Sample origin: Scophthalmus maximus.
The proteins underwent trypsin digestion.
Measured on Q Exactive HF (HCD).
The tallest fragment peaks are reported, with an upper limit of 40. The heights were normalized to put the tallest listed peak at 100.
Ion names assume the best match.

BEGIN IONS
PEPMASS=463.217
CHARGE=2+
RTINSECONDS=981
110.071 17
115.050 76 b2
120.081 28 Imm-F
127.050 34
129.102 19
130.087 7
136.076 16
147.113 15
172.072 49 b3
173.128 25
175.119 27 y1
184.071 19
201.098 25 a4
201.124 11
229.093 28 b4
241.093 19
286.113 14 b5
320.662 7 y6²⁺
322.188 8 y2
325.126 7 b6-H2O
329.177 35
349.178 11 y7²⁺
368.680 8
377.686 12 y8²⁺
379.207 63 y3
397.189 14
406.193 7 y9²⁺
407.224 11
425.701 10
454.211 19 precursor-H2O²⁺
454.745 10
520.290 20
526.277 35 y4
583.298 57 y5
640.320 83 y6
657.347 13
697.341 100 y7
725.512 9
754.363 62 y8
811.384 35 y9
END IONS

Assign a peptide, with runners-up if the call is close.
GGGGGGGFGFR
Conf.: near certain, 99%
Close rivals: -

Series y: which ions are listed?
y1, y2, y3, y4, y5, y6, y7, y8 and y9.

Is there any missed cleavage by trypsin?
No, none.